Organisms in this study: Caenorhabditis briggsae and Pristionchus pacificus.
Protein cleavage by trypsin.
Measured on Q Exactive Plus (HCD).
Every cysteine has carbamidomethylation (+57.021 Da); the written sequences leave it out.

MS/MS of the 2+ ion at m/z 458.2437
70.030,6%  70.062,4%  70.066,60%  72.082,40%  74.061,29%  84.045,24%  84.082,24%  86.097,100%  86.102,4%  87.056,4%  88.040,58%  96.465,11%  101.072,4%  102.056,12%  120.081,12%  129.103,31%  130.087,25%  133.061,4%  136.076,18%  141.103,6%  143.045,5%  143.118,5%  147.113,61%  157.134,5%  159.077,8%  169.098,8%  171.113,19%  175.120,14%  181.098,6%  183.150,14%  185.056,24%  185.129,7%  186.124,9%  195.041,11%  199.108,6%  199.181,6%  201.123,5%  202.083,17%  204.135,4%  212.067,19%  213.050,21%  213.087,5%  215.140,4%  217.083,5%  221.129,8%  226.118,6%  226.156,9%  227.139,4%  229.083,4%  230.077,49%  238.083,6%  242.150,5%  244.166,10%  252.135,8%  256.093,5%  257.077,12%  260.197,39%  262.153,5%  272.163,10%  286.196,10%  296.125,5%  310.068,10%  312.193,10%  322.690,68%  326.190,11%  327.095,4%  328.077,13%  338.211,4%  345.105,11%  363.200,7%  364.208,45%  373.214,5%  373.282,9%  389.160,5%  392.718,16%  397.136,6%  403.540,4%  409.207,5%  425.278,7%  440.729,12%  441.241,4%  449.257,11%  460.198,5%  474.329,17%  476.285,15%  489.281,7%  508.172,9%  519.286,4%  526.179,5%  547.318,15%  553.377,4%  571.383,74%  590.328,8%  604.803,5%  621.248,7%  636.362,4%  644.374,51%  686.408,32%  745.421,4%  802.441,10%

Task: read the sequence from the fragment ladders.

Since the precursor at m/z 458.2437 has charge 2+, its neutral mass is 914.473 Da.

With water plus a proton (19.018) as the starting point, the y ladder from the C-terminus reads:
y1 147.113: +128.095 = K
y2 260.197: +113.084 = L/I
y3 373.282: +113.085 = L/I
y4 474.329: +101.047 = T
y5 571.383: +97.054 = P
y6 686.408: +115.025 = D
How far from the last y ion to MH+? 229.07 = perhaps D + N (order unknown)

b ladder as read from the N-terminus, with a proton (1.007) as the base:
b2 230.077: +229.070 = perhaps D + N (order unknown)
b3 345.105: +115.028 = D

From these steps alone: (229.070 Da)DPTLLK. I and L are not distinguished.

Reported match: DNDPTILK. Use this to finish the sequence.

- DN: calculated 229.070, observed 229.070
Total: 914.471 Da calculated, 914.473 Da from the precursor.

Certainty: confident, 99%
Peak assignments:
y_1 +K: 147.113
y_2 +L: 260.197
y_3 +I: 373.282
y_4 +T: 474.329
y_5 +P: 571.383
y_5²⁺: 286.196
y_6 +D: 686.408
b_2 +DN: 230.077
b_3 +D: 345.105
y_1-H2O: 129.103
y_1-NH3: 130.087
y_5-H2O: 553.377
b_2-H2O: 212.067
b_2-NH3: 213.050
b_3-H2O: 327.095
b_3-NH3: 328.077
b_5-NH3: 526.179
a_1: 88.040
a_2: 202.083
int. PT-H2O: 181.098
int. PT: 199.108
int. DP: 213.087
int. TI: 215.140
int. PTI: 312.193
int. PTIL: 425.278
imm P: 70.066
imm T: 74.061
imm K-NH3: 84.082
imm L/I: 86.097
imm N: 87.056
Apparently also in the isolation window: LGTPALTSR, 2+, precursor 458.27. Ions: b_2 171.113, y_1 175.120, y_2 262.153, b_3 272.163, y_3 363.200, y_4 476.285, y_5 547.318, y_6 644.374, y_7 745.421, y_8 802.441